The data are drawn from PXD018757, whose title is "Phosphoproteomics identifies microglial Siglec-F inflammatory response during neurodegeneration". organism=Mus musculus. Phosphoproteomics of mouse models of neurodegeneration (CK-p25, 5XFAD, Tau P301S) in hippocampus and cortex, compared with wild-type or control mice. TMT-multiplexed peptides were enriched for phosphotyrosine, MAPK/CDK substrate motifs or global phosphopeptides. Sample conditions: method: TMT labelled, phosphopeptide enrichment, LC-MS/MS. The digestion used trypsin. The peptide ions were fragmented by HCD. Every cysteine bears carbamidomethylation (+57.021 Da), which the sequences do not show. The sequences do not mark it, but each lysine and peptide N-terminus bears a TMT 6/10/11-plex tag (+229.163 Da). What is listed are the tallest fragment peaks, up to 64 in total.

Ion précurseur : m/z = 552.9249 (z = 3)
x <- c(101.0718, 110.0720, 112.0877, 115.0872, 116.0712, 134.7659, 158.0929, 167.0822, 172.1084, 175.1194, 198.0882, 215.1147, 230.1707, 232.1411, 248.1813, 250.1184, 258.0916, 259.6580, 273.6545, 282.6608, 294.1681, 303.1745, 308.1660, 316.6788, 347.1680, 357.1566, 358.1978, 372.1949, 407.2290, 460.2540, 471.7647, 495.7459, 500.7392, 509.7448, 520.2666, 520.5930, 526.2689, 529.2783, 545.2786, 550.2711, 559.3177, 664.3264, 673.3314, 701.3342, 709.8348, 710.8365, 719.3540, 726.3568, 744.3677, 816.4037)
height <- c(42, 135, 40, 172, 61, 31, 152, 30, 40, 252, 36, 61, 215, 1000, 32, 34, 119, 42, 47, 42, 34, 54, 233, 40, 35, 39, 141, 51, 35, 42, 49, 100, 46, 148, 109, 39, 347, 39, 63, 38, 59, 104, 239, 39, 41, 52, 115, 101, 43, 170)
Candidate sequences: {"CRS[Phospho]QPCVLDGR": "99%"}
Theoretical neutral mass: 1655.7476 Da | Precursor error: +3.2 ppm | Share of listed intensity explained: 58% | Cleavages seen: 9 of 10 | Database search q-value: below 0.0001 | Source protein: Protein FAM53A (Fam53a, E9PV82) | Protein's organism: Mus musculus | Observed mass: 1655.753 Da | Stretches of unproven order: C1-R2
Annotated peaks:
mz,ion
101.0718,imm(Q)
112.0877,imm(R-NH3)
158.0929,y1-NH3
175.1194,y1
215.1147,y2-NH3
230.1707,cleaved tag
232.1411,y2
258.0916,int(PC)
273.6545,b2++
308.1660,b3-H3PO4++
347.1680,y3
357.1566,b3++
372.1949,b4-H3PO4++
460.2540,y4
500.7392,b6-H3PO4++
520.2666,precursor-H3PO4+++
529.2783,b2-NH3
550.2711,b7-H3PO4++
559.3177,y5
664.3264,b9-H3PO4++
701.3342,y6-H2O
719.3540,y6
816.4037,y7